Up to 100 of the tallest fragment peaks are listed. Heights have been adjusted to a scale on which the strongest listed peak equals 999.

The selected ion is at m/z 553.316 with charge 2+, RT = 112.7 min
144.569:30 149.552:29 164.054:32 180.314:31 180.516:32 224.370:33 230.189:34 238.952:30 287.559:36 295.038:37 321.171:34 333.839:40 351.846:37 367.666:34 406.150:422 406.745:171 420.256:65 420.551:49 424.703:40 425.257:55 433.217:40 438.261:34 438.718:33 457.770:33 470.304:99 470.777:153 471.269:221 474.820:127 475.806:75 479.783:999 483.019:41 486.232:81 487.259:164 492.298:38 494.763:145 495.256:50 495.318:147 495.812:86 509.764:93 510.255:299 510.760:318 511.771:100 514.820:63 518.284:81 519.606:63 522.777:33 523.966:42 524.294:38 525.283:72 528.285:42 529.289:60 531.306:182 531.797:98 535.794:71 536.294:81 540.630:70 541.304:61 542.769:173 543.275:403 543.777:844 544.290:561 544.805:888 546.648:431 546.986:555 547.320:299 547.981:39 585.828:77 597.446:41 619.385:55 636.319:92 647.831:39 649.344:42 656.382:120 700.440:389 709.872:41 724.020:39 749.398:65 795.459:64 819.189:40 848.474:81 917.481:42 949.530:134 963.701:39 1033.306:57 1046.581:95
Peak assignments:
636.319,y5
749.398,y6 +L
848.474,y7 +V
949.530,y8 +T
470.304,b4
656.382,b5 +W
406.745,b6++ +R
470.777,b8++ +AG
433.217,y4-NH3
795.459,b6-NH3
544.805,p-NH3++
Possible identities:
#1 RTVLWRAGF: very strong
PTMs: none
Calculated mass: 1104.6192 Da
Intensity explained: 17%
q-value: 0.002
Neutral mass: 1104.617 Da
Stretches of unproven order: A7-G8

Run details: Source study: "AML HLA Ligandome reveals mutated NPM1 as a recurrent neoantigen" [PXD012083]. The sample was obtained from Homo sapiens. Recorded for this sample: material: peripheral blood mononuclear cells; clinical group: acute myeloid leukemia; extract: HLA-bound peptides (immunoprecipitation). The samples were not digested with a protease. The method of fragmentation was CID.